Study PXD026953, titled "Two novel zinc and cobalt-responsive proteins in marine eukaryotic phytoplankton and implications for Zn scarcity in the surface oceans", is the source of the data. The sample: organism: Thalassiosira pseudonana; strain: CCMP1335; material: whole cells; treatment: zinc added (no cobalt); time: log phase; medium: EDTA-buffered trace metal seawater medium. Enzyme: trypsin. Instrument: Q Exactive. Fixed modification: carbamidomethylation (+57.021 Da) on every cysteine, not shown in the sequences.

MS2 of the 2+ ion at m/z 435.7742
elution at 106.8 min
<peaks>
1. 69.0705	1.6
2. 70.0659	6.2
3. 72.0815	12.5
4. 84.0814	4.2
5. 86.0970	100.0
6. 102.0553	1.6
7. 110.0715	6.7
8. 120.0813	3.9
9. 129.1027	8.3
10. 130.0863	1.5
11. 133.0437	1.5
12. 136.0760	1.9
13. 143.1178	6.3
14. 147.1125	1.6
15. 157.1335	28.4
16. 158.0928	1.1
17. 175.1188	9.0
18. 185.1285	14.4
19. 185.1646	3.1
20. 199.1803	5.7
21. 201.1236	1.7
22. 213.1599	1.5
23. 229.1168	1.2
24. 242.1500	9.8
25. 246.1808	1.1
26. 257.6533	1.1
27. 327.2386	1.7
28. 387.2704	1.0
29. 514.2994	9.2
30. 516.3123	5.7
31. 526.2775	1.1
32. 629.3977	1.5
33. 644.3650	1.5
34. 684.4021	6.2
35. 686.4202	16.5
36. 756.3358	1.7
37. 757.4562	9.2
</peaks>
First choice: IAGIEVLR
Assignment confidence: leaning
Also possible: IAGLEVLR (doubtful)
Fragment assignments for the leading candidate: Imm-L/I (86.0970), a2 (157.1335), y6 (686.4202), b2 (185.1285), Imm-V (72.0815), b3 (242.1500), y7 (757.4562), y1 (175.1188), y4 (516.3123), int(VL-CO) (185.1646), int(EV-CO) (201.1236), Imm-E (102.0553), y5 (629.3977), int(VL) (213.1599), int(EV) (229.1168), y1-NH3 (158.0928), y3 (387.2704)